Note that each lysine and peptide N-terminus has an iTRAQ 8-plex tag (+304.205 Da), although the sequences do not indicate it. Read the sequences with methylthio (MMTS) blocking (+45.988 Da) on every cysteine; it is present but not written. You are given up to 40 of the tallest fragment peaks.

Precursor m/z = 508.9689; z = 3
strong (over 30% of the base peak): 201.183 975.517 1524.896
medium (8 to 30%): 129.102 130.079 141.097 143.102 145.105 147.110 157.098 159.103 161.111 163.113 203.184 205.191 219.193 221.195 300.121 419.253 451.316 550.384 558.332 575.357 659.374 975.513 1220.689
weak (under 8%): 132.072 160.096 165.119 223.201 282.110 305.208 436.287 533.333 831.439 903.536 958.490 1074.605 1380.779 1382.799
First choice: NRTPSDVK [very high]
PTMs: only the fixed ones | Theoretical neutral mass: 1523.8881 Da | Error: -2.1 ppm | Share of listed intensity explained: 42% | Cleavages seen: 4 of 7 | Residues whose order the peaks leave open: T3-D6
Annotated peaks: {"1524.896": "prec", "975.517": "b6", "451.316": "y1", "550.384": "y2", "419.253": "b1", "558.332": "b2-NH3", "300.121": "internal PSD", "659.374": "b3-NH3", "575.357": "b2", "958.490": "b6-NH3", "282.110": "internal PSD-H2O", "1074.605": "b7"}

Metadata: Taxonomy: Homo sapiens. Conditions of this sample: strain: Calu-3; material: cells. The digest was prepared with trypsin. Data acquired on TripleTOF 5600.